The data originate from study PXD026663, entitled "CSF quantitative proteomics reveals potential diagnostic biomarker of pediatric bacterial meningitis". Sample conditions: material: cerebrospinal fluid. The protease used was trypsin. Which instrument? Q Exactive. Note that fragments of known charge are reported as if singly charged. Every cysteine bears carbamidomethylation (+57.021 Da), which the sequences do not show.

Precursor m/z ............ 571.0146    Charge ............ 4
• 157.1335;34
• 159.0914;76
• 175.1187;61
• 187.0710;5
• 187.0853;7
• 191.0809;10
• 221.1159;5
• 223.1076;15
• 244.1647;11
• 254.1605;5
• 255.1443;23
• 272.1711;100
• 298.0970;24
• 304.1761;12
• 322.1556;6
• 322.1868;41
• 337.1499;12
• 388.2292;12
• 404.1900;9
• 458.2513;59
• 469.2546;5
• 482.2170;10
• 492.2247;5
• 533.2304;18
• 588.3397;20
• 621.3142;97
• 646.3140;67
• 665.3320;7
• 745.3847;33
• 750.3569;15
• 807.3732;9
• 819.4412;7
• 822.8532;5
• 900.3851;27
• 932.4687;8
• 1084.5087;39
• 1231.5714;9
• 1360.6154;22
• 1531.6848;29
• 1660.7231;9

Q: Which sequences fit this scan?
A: AIHCPRPHDFENGEYWPR
Confidence: 0.99
Lower-ranked matches: -

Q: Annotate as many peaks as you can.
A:
- 157.1335: a2
- 159.0914: immonium W
- 175.1187: y1
- 187.0710: internal-GE
- 221.1159: y3-NH3(2+)
- 254.1605: y2-H2O
- 255.1443: y2-NH3
- 272.1711: y2
- 298.0970: internal-HC
- 304.1761: b3-H2O
- 322.1868: b3
- 404.1900: y6(2+)
- 458.2513: y3
- 482.2170: b4
- 492.2247: b12(3+)
- 621.3142: y4
- 750.3569: y5
- 807.3732: y6
- 1084.5087: b9
- 1231.5714: b10
- 1360.6154: b11
- 1531.6848: b13
- 1660.7231: b14

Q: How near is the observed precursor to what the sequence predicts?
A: Calc. m/z 571.0144, error +0.4 ppm.

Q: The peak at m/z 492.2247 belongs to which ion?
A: The identity of the m/z 492.2247 peak is b12(3+): the first 12 residues (AIHCPRPHDFEN), charge 3+.